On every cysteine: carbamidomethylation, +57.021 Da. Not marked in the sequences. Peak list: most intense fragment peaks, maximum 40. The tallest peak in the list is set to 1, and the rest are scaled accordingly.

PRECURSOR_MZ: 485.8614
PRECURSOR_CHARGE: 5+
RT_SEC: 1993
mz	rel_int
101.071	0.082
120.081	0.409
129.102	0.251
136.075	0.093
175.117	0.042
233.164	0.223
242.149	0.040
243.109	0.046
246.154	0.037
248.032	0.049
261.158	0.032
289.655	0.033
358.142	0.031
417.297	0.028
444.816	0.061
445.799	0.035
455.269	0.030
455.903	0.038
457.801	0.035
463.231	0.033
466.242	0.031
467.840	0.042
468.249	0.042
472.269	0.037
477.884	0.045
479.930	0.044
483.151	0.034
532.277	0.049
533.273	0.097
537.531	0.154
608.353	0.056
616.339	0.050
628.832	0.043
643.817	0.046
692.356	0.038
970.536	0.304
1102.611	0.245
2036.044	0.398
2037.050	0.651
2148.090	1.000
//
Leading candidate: FLQPGSQRKPPMDAKQIQEAR, 90%
Mods: none | Theoretical neutral mass: 2424.2696 Da | Intensity explained: 53% | Residues the ladder does not order: F1-L2, P4-K9, P11-D13, A14-Q16, I17-E19
Annotated peaks: 101.071 immonium Q | 120.081 immonium F | 175.117 y1 | 233.164 a2 | 242.149 internal-LQ | 246.154 y2 | 261.158 b2 | 472.269 y8^2+ | 616.339 y5 | 643.817 y11^2+ | 692.356 y12^2+ | 2037.050 y18 | 2148.090 y19-NH3

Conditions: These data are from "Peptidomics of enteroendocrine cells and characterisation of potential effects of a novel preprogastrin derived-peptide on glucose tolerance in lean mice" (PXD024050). In terms of species, the sample is from Mus musculus. Note that the peptides were measured with no protease digestion. Spectra were acquired on Q Exactive.